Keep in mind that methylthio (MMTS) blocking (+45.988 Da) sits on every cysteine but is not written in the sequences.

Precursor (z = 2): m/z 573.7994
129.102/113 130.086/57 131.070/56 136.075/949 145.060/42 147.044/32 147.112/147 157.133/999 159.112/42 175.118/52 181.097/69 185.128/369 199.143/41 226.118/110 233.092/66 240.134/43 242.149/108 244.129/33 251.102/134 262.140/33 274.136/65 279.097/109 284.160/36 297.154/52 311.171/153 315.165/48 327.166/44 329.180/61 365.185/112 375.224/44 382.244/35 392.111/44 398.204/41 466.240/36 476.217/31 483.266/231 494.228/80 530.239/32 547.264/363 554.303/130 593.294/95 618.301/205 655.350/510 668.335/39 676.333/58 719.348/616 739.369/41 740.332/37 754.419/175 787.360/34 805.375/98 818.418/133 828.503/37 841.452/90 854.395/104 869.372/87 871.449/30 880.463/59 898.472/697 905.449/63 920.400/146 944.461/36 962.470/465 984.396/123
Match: AIGSVTAPM(ox)AGR
Conf.: 0.95
Modified residues: oxidation on M9
Formula: C47H83N15O16S
Calculated monoisotopic mass: 1145.5863 Da
Precursor error: -1.8 ppm
Intensity explained: 61%
Bond coverage: 7 of 11
Order not shown by the fragments: A1-I2, P8-G11
Ion assignments:
mz,ion
175.118,y1
547.264,y5
618.301,y6
719.348,y7
818.418,y8
905.449,y9
962.470,y10
185.128,b2
242.149,b3
329.180,b4
483.266,y5-CH4SO
530.239,y5-NH3
554.303,y6-CH4SO
655.350,y7-CH4SO
754.419,y8-CH4SO
841.452,y9-CH4SO
898.472,y10-CH4SO
944.461,y10-H2O
311.171,b4-H2O
157.133,a2
226.118,internal GSV-H2O
244.129,internal GSV

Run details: Sample origin: Marchantia polymorpha. Proteins were digested with trypsin. Note that the data were acquired on Orbitrap Exploris 480 with HCD fragmentation.